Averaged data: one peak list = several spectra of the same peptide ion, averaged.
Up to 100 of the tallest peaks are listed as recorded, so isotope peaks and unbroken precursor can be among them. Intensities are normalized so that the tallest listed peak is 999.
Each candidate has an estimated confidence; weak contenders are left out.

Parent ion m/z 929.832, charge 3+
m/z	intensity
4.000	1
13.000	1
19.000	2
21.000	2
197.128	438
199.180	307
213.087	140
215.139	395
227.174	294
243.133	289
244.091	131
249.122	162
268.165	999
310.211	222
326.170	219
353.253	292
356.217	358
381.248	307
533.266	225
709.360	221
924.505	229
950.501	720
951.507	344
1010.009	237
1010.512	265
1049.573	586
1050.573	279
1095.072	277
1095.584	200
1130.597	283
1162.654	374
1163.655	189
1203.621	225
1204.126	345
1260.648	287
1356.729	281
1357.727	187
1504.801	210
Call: APVIFAN(deam)EVATGLFGHLVGAIAGGSVYR (90%)
Modifications: deamidation on N7; Formula: C129H199N33O36; Theoretical neutral mass: 2786.4756 Da; Share of listed intensity explained: 62%; Cleavages seen: 9 of 27; Residues whose order the peaks leave open: A1-V3, N7-F14, G15-H16, G19-I21, A22-R28
Peaks accounted for:
internal-PV	197.128
b3	268.165
internal-PVI	310.211
a4	353.253
b4	381.248
y7	709.360
y10	950.501
y10 13C	951.507
y11	1049.573
y11 13C	1050.573
y22²⁺	1095.072
y22²⁺ 13C	1095.584
y23²⁺	1130.597
y12	1162.654
y12 13C	1163.655
y25²⁺	1260.648
y14	1356.729
y14 13C	1357.727

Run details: In terms of species, the sample is from Escherichia coli. Fragmentation was carried out by HCD.